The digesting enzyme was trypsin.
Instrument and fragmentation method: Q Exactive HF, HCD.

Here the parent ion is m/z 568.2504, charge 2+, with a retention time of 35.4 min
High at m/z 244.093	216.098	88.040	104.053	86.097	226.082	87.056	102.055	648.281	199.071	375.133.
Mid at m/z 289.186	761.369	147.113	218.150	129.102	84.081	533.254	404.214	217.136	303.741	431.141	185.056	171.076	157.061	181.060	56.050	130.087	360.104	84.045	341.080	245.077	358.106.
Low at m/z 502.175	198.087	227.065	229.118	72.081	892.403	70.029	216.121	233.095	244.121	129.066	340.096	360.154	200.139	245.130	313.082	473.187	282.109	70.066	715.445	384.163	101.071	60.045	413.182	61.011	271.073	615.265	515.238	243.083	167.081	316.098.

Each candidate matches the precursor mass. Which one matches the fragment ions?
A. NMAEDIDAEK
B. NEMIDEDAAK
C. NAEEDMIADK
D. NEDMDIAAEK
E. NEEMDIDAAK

The peptide is NEMIDEDAAK (B).

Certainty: 99%
Labelled peaks: 84.045 immonium E-H2O; 84.081 immonium K-NH3; 86.097 immonium L/I; 87.056 a1; 88.040 immonium D; 102.055 immonium E; 104.053 immonium M; 129.102 y1-H2O; 130.087 y1-NH3; 147.113 y1; 200.139 y2-H2O; 216.098 a2; 217.136 int MI-CO; 218.150 y2; 226.082 b2-H2O; 227.065 b2-NH3; 229.118 int ID; 244.093 b2; 245.077 int DE; 245.130 int MI; 289.186 y3; 358.106 b3-NH3; 360.104 int DED; 375.133 b3; 404.214 y4; 431.141 int DEDA; 473.187 int IDED; 533.254 y5; 648.281 y6; 761.369 y7; 892.403 y8